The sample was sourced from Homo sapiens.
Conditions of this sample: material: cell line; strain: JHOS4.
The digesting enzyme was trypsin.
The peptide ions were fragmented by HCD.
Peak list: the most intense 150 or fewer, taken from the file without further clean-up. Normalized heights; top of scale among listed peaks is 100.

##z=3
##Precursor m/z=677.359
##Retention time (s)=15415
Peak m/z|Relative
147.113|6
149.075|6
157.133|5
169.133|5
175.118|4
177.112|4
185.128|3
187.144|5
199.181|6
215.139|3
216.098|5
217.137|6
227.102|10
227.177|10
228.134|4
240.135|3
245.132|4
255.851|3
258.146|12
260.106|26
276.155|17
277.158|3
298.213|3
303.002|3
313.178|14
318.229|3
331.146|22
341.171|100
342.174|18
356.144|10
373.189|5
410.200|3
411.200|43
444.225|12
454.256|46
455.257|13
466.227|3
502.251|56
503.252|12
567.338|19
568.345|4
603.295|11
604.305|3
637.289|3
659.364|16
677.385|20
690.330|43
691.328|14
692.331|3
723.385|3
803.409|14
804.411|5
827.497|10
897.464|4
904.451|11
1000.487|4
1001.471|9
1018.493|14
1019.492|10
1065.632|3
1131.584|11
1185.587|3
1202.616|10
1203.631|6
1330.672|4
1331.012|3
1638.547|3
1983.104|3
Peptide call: EVLLLMQALNTLSTPEEK selected as M+1, 0.55 or EVLLLMQ[Deamidated]ALNTLSTPEEK, 0.35
A deamidated peptide is hard to tell from a heavier isotope of the unmodified one.
Precursor neutral mass: 2029.055 Da (M+1 peak)
Fragment assignments (first sequence): y1 147.113 | y2-H2O 258.146 | y2 276.155 | y2 isotope 277.158 | int PEE 356.144 | int LMQ 373.189 | y8-NH3++ 444.225 | y4 502.251 | y4 isotope 503.252 | y5 603.295 | y6 690.330 | y6 isotope 691.328 | y6 2nd isotope 692.331 | y7 803.409 | y7 isotope 804.411 | y8 904.451 | y9-H2O 1000.487 | y9-NH3 1001.471 | y9 1018.493 | y9 isotope 1019.492 | y10 1131.584 | y11-NH3 1185.587 | y11 1202.616 | y12 1330.672